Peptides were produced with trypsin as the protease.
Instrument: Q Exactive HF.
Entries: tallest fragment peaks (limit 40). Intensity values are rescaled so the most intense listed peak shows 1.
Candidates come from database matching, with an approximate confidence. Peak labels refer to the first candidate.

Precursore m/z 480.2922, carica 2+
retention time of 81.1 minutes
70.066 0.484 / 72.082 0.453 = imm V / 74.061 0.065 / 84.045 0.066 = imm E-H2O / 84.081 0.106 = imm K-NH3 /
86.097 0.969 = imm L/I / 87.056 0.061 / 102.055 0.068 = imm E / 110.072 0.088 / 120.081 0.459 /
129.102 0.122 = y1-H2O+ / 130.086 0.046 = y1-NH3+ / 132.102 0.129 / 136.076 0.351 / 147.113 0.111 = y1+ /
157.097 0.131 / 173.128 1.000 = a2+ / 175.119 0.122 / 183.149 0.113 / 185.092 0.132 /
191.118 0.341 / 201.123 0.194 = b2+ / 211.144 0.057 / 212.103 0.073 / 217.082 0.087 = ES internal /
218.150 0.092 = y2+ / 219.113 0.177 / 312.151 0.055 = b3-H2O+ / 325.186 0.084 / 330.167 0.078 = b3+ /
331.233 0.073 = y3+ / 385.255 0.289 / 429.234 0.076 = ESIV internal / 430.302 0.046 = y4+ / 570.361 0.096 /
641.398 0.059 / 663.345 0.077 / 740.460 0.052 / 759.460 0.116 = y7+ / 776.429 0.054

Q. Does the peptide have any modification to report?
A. None.

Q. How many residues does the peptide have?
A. It contains 9 residues.

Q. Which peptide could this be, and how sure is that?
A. SIESIVIAK, secure, 99%

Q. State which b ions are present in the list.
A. b2 and b3.

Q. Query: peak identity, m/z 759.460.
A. m/z 759.460 is assigned as y7+, that is, the last 7 residues (ESIVIAK), charge 1+.

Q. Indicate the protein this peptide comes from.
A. Protein disulfide-isomerase (LOC100790223, I1LL59), residues 491 to 499.

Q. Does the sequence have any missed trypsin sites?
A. No.